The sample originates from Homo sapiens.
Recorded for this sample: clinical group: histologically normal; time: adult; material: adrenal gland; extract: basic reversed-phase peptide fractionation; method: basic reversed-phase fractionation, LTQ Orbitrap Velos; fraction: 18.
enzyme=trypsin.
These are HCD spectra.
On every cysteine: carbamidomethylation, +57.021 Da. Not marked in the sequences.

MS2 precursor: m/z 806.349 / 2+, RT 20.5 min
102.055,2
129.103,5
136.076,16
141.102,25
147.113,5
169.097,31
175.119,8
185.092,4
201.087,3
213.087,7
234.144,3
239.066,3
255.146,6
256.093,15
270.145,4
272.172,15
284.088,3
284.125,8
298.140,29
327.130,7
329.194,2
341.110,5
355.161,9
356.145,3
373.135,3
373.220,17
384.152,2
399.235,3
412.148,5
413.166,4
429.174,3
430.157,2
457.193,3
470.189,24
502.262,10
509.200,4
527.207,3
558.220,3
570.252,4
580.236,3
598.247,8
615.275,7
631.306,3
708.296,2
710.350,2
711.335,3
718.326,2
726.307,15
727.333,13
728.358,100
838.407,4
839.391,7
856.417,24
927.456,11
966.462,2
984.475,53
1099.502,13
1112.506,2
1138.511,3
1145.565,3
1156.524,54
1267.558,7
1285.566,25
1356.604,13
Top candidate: [Carbamyl]-DPAEGDGAQPEETPR
Confidence: 99%
PTMs: carbamylation on the N-terminus | Molecular formula: C64H98N20O29 | Intensity explained: 81% | From protein: Neutral alpha-glucosidase AB (GANAB, Q14697) | Species: Homo sapiens | Neutral mass: 1610.683 Da
Peak identities: 175.12 y1 | 272.17 y2 | 373.22 y3 | 502.26 y4 | 631.31 y5 | 728.36 y6 | 856.42 y7 | 927.46 y8 | 984.48 y9 | 1099.50 y10 | 1156.52 y11 | 1285.57 y12 | 1356.60 y13 | 727.33 y14 2+ | 256.09 b2 | 327.13 b3 | 255.15 y2-NH3 | 710.35 y6-H2O | 711.34 y6-NH3 | 838.41 y7-H2O | 839.39 y7-NH3 | 966.46 y9-H2O | 1138.51 y11-H2O | 570.25 y11-NH3 2+ | 1267.56 y12-H2O | 718.33 y14-H2O 2+ | 141.10 internal PA-CO | 169.10 internal PA | 201.09 internal AE | 298.14 internal PAE | 355.16 internal QPE | 356.15 internal PEE | 373.14 internal AEGD | 457.19 internal PEET | 470.19 internal PAEGD | 527.21 internal PAEGDG | 102.06 E immonium